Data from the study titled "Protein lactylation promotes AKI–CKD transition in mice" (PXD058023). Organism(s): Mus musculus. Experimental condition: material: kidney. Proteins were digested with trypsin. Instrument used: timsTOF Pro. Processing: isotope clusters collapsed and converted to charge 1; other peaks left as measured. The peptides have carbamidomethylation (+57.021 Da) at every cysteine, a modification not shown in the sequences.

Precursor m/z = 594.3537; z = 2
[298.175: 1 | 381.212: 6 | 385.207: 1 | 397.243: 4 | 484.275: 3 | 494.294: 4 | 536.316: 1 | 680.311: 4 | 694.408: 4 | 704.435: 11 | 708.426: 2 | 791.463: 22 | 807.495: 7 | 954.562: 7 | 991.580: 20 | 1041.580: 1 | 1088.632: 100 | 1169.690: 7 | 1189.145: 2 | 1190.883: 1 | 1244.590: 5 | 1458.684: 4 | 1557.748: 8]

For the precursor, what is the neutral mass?
That works out to 1186.693 Da: (m/z − 1.00728) × 2.

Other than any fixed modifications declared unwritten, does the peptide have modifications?
Yes. Modification list: lactylation on K3.

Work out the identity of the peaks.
{"int PK(lac)": 298.18, "y3": 381.21, "int PK(lac)S": 385.21, "b3": 397.24, "b4": 484.28, "y4": 494.29, "b6": 694.41, "y6": 704.44, "int PK(lac)SPII": 708.43, "y7": 791.46, "b7": 807.50, "b8": 954.56, "y8": 991.58, "y9": 1088.63}

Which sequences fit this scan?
{"VPK(lac)SPIIFSK": 0.90}

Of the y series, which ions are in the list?
y3, y4, y6, y7, y8 and y9.

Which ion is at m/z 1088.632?
The m/z 1088.632 peak is y9, meaning the last 9 residues (PKSPIIFSK), charge 1+.